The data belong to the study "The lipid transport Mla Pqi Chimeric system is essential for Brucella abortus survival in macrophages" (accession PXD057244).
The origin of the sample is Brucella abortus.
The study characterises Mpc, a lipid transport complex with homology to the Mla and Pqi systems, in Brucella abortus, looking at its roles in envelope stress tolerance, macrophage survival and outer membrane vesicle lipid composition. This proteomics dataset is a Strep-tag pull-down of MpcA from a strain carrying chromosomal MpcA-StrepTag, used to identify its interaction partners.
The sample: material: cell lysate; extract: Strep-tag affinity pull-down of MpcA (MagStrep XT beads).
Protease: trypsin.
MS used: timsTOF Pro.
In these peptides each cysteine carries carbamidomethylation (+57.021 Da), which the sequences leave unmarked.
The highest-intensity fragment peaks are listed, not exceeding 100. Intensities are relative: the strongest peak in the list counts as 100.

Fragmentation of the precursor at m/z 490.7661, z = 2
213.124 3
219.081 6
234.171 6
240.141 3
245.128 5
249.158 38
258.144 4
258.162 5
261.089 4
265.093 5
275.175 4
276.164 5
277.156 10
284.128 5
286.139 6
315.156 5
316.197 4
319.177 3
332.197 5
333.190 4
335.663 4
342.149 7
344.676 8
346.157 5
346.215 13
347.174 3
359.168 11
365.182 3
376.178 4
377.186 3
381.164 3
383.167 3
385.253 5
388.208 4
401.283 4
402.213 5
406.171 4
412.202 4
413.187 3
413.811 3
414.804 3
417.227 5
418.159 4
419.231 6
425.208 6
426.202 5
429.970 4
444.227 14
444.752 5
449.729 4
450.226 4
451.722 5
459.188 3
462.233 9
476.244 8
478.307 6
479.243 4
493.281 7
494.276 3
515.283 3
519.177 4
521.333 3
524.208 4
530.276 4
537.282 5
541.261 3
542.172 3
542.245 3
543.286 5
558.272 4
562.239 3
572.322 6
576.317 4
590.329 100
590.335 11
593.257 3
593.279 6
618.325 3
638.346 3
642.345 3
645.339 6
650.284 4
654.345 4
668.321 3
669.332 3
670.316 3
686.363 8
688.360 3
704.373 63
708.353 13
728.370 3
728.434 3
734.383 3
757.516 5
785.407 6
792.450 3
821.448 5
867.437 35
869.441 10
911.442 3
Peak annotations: y2 +QK = 275.175 | y3 +A = 346.215 | y4 +F = 493.281 | y5 +P = 590.329 | y6 +N = 704.373 | y7 +Y = 867.437 | b2 +IY = 277.156 | y2-17 = 258.144 | y4-17 = 476.244 | a2 = 249.158 | internal PF = 245.128 | internal FAQ = 347.174 | internal PFAQ = 444.227
Peptide matches:
1) IYNPFAQK (99%)
Modified residues: none; Molecular formula: C47H69N11O12; Error: +5.0 ppm; Protein: ABC transporter, periplasmic substrate-binding protein, hypothetical (BruAb1_0009, Q57G02); Protein positions: 467-474; Taxon: Brucella abortus; Precursor neutral mass: 979.518 Da; Residues whose order the peaks leave open: Q7-K8